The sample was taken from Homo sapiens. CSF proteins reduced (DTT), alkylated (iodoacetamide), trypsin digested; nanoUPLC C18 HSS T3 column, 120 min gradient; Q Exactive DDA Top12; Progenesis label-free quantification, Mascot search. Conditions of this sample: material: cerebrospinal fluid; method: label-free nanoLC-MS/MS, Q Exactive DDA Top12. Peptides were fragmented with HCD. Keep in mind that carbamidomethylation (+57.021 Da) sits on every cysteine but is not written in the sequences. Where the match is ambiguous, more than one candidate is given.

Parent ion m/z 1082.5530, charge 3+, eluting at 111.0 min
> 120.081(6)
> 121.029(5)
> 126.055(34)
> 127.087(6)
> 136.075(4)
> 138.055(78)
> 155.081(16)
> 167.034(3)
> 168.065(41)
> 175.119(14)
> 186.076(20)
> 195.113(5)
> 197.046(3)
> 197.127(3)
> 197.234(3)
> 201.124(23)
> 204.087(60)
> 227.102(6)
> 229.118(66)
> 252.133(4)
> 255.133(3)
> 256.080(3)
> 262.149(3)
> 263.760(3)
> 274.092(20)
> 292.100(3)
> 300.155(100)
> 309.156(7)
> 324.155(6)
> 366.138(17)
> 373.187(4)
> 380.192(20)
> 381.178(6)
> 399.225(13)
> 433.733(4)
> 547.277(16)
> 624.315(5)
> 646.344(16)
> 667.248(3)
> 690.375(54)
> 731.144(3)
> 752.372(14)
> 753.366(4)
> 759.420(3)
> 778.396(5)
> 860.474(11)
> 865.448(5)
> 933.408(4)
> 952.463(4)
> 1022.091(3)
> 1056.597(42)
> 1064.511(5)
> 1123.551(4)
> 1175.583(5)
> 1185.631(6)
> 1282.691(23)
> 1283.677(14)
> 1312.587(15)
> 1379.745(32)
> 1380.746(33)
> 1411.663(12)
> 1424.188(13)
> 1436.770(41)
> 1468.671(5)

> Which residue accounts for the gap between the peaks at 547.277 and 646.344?
The gap equals 99.067 and corresponds to valine (V), which has a residue mass of 99.068.

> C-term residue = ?
Arginine (R)

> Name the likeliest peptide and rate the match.
DLAVPPNAPFQLSCEAVGPPEPVTIVWWR
Posterior probability: 99%
Other possibilities: none

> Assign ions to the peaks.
{"imm. F": 120.081, "int GP-CO": 127.087, "int GP": 155.081, "y1": 175.119, "int PP": 195.113, "int VP": 197.127, "a2": 201.124, "int PE": 227.102, "b2": 229.118, "int GPP": 252.133, "b3": 300.155, "int PPN": 309.156, "int PPE": 324.155, "int PFQ": 373.187, "int PPNA": 380.192, "int GPPE": 381.178, "b4": 399.225, "y3": 547.277, "int PPNAPF": 624.315, "y4": 646.344, "y11++": 690.375, "y6": 860.474, "y8": 1056.597, "y9": 1185.631, "y10": 1282.691, "y11": 1379.745, "y11 M+1": 1380.746, "y12": 1436.770}

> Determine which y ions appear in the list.
y1, y3, y4, y6, y8, y9, y10, y11 and y12.